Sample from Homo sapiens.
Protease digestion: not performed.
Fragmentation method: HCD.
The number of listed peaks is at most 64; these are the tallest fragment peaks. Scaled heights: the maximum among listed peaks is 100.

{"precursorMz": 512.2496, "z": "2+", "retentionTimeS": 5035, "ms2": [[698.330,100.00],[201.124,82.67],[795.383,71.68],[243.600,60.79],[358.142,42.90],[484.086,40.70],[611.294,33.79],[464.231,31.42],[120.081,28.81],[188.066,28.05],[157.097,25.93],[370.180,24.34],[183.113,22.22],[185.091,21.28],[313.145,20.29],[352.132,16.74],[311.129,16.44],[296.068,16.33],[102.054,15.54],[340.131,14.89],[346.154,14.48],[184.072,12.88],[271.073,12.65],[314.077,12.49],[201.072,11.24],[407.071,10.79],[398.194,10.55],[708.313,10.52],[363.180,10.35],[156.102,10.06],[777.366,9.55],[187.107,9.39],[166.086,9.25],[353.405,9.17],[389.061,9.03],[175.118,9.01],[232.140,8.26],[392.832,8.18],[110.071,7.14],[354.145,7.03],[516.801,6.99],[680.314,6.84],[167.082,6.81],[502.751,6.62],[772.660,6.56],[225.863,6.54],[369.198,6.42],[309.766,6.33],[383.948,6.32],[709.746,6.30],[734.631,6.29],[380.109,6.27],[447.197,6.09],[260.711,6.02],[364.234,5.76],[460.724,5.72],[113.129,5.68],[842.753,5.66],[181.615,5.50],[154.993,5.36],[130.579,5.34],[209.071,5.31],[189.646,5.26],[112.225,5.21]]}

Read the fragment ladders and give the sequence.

Precursor (2+) at m/z 512.2496: neutral mass 1022.485 Da.

Start at 19.018 (water plus a proton) and follow the y series from the C-terminus:
y1 175.118: +156.100 = R
y2 232.140: +57.022 = G
y3 363.180: +131.040 = M
y4 464.231: +101.051 = T
y5 611.294: +147.063 = F
y6 698.330: +87.036 = S
y7 795.383: +97.053 = P
Spacing between the final y ion and MH+: 228.11 = tentatively D + L/I, or E + V, or M + P, order unknown

Together the steps give [228.11]PSFTMGR, with each open stretch written as its mass.

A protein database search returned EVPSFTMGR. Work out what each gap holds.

228.11 = EV (calculated 228.111)
The peptide's calculated mass is 1022.486 Da.

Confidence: 0.99
Annotated peaks:
ion	m/z
y1+	175.118
y2+	232.140
y3+	363.180
y4+	464.231
y5+	611.294
y6+	698.330
y7+	795.383
y7++	398.194
y3-NH3+	346.154
y4-NH3+	447.197
y6-H2O+	680.314
y7-H2O+	777.366
a1+	102.054
a2+	201.124
PS-CO internal	157.097
PS-H2O internal	167.082
PS internal	185.091
Imm-F	120.081